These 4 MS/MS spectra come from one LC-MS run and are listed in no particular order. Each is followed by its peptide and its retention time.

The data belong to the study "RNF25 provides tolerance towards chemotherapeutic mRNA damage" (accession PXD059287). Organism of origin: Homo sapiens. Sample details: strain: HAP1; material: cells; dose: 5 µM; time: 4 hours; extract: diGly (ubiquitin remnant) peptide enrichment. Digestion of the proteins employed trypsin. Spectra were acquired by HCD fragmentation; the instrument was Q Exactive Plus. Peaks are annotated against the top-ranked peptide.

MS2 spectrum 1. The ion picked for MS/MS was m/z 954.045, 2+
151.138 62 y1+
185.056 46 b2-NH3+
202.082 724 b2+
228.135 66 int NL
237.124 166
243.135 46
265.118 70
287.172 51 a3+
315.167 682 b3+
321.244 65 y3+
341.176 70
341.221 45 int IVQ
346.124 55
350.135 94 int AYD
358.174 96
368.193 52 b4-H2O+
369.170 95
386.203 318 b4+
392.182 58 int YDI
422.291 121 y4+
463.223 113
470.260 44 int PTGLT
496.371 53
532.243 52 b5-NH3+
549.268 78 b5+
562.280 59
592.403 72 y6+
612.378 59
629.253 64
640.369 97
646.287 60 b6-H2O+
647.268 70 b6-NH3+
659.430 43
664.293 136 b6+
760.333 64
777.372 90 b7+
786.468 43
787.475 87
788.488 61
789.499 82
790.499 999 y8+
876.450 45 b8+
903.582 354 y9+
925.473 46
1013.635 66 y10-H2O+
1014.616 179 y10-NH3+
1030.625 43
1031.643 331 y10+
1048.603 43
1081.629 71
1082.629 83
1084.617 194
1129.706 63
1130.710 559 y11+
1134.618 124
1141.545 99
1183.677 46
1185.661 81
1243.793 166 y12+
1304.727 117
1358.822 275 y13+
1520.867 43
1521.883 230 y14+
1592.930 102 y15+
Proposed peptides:
  SNLAYDIVQLPTGLTGIK[Label:2H(4)] (confidence 99%)
RT (min): 78.0

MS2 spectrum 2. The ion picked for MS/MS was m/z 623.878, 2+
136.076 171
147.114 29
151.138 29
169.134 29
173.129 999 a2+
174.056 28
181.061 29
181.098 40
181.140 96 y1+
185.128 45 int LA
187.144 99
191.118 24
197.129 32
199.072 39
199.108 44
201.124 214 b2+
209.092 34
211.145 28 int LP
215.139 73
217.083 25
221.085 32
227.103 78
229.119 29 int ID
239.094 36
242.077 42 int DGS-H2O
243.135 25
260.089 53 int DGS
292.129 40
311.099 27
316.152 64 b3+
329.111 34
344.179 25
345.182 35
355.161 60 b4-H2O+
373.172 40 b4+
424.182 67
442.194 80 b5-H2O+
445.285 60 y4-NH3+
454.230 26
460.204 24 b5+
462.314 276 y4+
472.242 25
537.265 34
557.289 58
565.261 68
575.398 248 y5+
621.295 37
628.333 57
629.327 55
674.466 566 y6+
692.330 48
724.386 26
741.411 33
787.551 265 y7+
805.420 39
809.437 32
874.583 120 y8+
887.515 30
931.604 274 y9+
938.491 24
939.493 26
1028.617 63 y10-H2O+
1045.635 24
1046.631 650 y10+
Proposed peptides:
  SIDGSIVLPLAR[Label:13C(6)] (confidence 99%)
RT (min): 65.4

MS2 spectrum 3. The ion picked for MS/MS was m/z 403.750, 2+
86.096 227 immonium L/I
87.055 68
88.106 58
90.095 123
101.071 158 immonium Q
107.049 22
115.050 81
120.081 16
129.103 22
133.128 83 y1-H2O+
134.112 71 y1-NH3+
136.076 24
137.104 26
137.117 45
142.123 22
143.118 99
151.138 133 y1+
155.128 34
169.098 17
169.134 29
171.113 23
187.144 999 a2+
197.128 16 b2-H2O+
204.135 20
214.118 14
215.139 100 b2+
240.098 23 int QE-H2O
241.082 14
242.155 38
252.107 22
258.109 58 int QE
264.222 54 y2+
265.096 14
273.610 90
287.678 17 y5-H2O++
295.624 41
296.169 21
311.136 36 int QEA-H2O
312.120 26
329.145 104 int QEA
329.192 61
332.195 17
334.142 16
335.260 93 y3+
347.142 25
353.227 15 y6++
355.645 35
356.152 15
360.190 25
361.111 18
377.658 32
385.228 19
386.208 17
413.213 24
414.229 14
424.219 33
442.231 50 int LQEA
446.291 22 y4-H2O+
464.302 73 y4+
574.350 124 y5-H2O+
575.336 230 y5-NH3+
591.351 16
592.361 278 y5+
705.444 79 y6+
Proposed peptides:
  TLQEALK[Label:2H(4)] (confidence 99%)
RT (min): 29.0

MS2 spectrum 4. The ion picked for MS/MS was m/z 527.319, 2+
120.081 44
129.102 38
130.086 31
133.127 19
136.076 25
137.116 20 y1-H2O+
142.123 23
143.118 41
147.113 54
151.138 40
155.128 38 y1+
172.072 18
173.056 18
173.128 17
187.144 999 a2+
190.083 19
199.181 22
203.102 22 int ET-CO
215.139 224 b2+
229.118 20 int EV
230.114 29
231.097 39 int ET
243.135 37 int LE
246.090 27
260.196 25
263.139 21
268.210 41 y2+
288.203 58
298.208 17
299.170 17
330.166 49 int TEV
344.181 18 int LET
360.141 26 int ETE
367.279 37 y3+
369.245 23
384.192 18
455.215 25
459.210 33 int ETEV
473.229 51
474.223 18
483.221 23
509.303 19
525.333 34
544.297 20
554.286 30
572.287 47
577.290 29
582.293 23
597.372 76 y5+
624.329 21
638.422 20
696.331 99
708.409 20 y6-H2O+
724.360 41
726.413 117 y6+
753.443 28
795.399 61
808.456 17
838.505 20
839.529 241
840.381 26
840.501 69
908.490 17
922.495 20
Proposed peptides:
  TLLETEVIK[Label:13C(6)15N(2)] (confidence 99%)
RT (min): 48.9